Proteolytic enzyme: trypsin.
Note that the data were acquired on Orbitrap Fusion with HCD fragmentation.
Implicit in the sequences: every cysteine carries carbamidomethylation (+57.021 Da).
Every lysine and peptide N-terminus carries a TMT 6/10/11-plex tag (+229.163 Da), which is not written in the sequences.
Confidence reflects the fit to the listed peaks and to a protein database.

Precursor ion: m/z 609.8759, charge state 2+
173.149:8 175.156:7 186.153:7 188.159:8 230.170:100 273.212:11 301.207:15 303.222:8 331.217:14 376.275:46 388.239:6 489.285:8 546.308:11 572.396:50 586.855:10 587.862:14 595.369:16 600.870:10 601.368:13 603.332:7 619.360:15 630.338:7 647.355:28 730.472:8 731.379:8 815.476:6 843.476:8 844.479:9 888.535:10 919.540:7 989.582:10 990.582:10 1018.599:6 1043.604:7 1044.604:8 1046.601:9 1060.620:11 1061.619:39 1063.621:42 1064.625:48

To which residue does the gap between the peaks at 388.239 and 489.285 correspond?
That is a gap of 101.046, so it matches threonine (T) (residue mass 101.048).

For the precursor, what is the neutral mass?
1217.737 Da; that is (m/z − 1.00728) times 2.

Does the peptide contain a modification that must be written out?
No.

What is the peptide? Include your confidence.
TGTGTPVK
Match probability: 0.99

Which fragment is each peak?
{"intact tag": 230.170, "a1": 303.222, "b1": 331.217, "y1": 376.275, "b2": 388.239, "b3": 489.285, "b4": 546.308, "y3": 572.396, "prec-H2O^2": 600.870, "prec-NH3^2": 601.368, "a5": 619.360, "b5": 647.355, "y5": 730.472, "a7": 815.476, "b7": 843.476, "y7": 888.535}

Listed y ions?
y1, y3, y5 and y7.